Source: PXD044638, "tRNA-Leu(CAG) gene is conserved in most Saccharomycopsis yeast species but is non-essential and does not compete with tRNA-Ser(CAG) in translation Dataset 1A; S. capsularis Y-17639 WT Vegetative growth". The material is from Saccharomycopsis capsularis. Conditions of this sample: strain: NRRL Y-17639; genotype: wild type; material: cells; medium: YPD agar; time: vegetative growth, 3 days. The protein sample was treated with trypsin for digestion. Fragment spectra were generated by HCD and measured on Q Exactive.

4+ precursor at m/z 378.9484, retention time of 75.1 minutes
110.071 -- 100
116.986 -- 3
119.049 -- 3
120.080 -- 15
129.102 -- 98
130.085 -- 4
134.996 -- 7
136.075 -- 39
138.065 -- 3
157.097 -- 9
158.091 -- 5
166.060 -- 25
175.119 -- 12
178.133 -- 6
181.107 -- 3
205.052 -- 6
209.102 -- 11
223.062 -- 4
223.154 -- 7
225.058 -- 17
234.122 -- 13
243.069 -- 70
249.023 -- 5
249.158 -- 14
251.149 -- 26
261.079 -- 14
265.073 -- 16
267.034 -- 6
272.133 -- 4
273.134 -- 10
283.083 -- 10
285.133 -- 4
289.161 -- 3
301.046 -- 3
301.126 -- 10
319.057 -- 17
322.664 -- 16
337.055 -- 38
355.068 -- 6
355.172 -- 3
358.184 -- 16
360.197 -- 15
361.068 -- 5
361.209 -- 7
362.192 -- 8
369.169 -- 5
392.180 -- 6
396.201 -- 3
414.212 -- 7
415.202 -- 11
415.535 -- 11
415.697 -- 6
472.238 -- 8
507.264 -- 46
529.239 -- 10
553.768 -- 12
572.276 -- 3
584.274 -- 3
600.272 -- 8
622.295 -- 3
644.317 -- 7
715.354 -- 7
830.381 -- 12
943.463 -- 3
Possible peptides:
  GVIHYLDAHM[Oxidation]VNK 90%
Mods: oxidation on M10 | Formula: C67H105N19O19S | Theoretical neutral mass: 1511.7555 Da | Explained intensity: 54% | Bond coverage: 8 of 12 | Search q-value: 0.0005 | From protein: Amine oxidase (DASC09_035260, A0AAV5QNJ5) | Neutral mass: 1511.764 Da
Ions assigned: immonium H = 110.071; a2 = 129.102; y1-NH3 = 130.085; immonium Y = 136.075; b2 = 157.097; AH-CO internal = 181.107; AH internal = 209.102; IH-CO internal = 223.154; IH internal = 251.149; y5++ = 322.664; y6++ = 358.184; YLD internal = 392.180; IHY internal = 414.212; y10+++ = 415.202; y10+++ isotope = 415.535; y7++ = 415.697; y8++ = 472.238; y4 = 507.264; HYLD internal = 529.239; y9++ = 553.768; y10++ = 622.295; y5 = 644.317; y6 = 715.354; y7 = 830.381; y8 = 943.463